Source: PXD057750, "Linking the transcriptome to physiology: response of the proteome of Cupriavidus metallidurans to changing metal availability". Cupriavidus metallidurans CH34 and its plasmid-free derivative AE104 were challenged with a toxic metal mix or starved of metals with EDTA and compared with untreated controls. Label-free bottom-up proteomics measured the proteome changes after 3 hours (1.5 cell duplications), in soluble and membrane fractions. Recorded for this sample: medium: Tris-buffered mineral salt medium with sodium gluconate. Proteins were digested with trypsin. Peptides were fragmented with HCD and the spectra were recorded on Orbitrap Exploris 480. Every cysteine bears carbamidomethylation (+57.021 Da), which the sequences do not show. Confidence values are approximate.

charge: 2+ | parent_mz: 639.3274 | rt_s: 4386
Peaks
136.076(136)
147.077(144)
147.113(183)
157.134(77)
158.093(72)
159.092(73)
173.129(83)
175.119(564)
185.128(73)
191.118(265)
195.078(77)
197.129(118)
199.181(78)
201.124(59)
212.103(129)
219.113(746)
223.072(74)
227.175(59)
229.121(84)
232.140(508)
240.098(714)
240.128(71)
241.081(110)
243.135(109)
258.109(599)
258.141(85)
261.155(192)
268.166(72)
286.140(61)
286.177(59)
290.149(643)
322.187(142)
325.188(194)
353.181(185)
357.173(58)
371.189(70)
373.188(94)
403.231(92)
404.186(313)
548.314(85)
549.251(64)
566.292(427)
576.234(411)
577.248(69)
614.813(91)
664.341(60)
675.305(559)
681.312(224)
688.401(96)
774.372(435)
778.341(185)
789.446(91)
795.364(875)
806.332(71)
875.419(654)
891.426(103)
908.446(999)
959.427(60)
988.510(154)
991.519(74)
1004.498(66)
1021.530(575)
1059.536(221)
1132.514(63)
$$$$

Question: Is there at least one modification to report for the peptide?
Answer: No.

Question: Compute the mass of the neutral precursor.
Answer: Mass (neutral) 1276.640 Da, computed as (m/z − 1.00728) × 2.

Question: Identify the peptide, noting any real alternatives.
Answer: FAALTVVGDGDGR - 99%

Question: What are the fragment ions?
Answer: 175.12 is y(1) | 232.14 is y(2) | 404.19 is y(4) | 576.23 is y(6) | 675.31 is y(7) | 774.37 is y(8) | 875.42 is y(9) | 988.51 is y(10) | 1059.54 is y(11) | 219.11 is b(2) | 290.15 is b(3) | 403.23 is b(4) | 158.09 is y(1)-NH3 | 191.12 is a(2) | 268.17 is internal ALT-H2O | 286.18 is internal ALT | 371.19 is internal VVGD

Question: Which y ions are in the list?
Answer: y1, y2, y4, y6, y7, y8, y9, y10 and y11.

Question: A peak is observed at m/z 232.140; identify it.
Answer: The signal at m/z 232.140 corresponds to y(2), namely the last 2 residues (GR), charge 1+.